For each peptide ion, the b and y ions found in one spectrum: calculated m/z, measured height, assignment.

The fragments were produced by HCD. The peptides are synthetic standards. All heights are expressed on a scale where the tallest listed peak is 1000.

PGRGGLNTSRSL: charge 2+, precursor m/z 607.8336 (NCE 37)
132.102 / 115 <y1>, 155.081 / 115 <b2>, 219.134 / 269 <y2>, 311.183 / 231 <b3>, 498.770 / 654 <b10^2>, 530.797 / 192 <y10^2>,
538.310 / 154 <b6>, 542.286 / 308 <b11^2>, 563.315 / 231 <y5>, 652.353 / 385 <b7>, 677.358 / 308 <y6>, 753.400 / 154 <b8>,
840.432 / 269 <b9>, 847.463 / 231 <y8>, 904.485 / 1000 <y9>

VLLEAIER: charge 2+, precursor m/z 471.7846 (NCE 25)
175.119 / 20 <y1>, 213.160 / 460 <b2>, 304.162 / 20 <y2>, 326.244 / 60 <b3>, 365.708 / 120 <y6^2>, 417.246 / 50 <y3>,
422.250 / 40 <y7^2>, 455.286 / 20 <b4>, 488.283 / 210 <y4>, 526.324 / 10 <b5>, 617.325 / 370 <y5>, 730.409 / 1000 <y6>,
843.493 / 130 <y7>

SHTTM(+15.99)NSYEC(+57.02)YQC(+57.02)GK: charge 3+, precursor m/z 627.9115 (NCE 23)
147.113 / 60 <y1>, 204.134 / 170 <y2>, 225.098 / 70 <b2>, 328.147 / 40 <y5^2>, 344.640 / 90 <b6^2>, 364.165 / 310 <y3>,
388.156 / 500 <b7^2>, 408.162 / 270 <y6^2>, 469.687 / 70 <b8^2>, 472.684 / 140 <y7^2>, 492.223 / 270 <y4>, 534.209 / 150 <b9^2>,
554.215 / 150 <y8^2>, 574.229 / 170 <b5>, 597.731 / 40 <y9^2>, 614.224 / 80 <b10^2>, 654.753 / 20 <y10^2>, 655.287 / 460 <y5>,
688.272 / 220 <b6>, 775.304 / 460 <b7>, 815.317 / 930 <y6>, 839.800 / 30 <b13^2>, 938.367 / 190 <b8>, 944.360 / 1000 <y7>,
1067.410 / 210 <b9>, 1107.423 / 330 <y8>, 1194.455 / 20 <y9>, 1227.441 / 30 <b10>

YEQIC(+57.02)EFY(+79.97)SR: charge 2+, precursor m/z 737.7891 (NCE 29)
175.119 / 80 <y1>, 262.151 / 60 <y2>, 293.113 / 360 <b2>, 421.172 / 540 <b3>, 471.165 / 100 <y6^2>, 505.181 / 180 <y3>,
534.256 / 100 <b4>, 591.736 / 90 <y8^2>, 652.249 / 320 <y4>, 694.286 / 20 <b5>, 781.292 / 170 <y5>, 941.322 / 1000 <y6>,
1054.406 / 540 <y7>, 1182.465 / 30 <y8>